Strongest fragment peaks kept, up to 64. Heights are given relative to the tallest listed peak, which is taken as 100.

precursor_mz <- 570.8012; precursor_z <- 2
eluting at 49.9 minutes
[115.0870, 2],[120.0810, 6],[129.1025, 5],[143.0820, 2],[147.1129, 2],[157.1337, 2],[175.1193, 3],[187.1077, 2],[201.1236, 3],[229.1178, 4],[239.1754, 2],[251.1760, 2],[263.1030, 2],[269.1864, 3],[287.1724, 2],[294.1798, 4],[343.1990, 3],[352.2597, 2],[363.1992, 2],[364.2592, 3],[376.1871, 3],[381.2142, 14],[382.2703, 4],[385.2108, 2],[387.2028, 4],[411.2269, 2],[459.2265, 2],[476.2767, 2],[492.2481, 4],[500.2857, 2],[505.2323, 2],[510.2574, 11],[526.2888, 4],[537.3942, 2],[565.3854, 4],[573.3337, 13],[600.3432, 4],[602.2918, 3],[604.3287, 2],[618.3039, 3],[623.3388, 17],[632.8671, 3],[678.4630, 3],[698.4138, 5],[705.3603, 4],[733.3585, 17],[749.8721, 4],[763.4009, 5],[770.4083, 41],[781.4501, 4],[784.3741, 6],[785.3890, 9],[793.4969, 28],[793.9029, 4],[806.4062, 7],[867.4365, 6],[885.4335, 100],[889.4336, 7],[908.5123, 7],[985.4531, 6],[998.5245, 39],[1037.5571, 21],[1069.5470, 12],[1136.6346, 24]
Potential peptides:
1) AALDFLESFK, probability 99%
Modifications: none
Molecular formula: C54H81N11O16
Calculated mass: 1139.5863 Da
Bonds covered: 9 of 9
Protein match: T-complex protein 1 subunit zeta (PPAR00522_LOCUS15288, A0A7S0VF85)
Position in protein: 129-138
Observed mass: 1139.588 Da
Identified fragments: {"115.0870": "a2", "120.0810": "imm. F", "129.1025": "y1-18", "143.0820": "b2", "147.1129": "y1", "201.1236": "int. LD-28", "229.1178": "int. LD", "263.1030": "int. DF", "294.1798": "y2", "363.1992": "y3-18", "376.1871": "int. LDF", "381.2142": "y3", "492.2481": "y4-18", "505.2323": "int. DFLE", "510.2574": "y4", "623.3388": "y5", "770.4083": "y6", "867.4365": "y7-18", "885.4335": "y7", "998.5245": "y8", "1069.5470": "y9"}

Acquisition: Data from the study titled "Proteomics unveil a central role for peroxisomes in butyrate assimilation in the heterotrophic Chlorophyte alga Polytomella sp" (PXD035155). Sample source (organism): Polytomella sp. SAG 198.80. The study asks which metabolic pathways let the non-photosynthetic green alga Polytomella sp. assimilate butyrate, a volatile fatty acid found in dark fermentation effluents. Cells were grown on acetate or butyrate at 1 gC/L, sampled in exponential phase and compared by label-free quantitative proteomics, with three biological replicates per carbon source. Protease: trypsin. MS instrument: Q Exactive HF.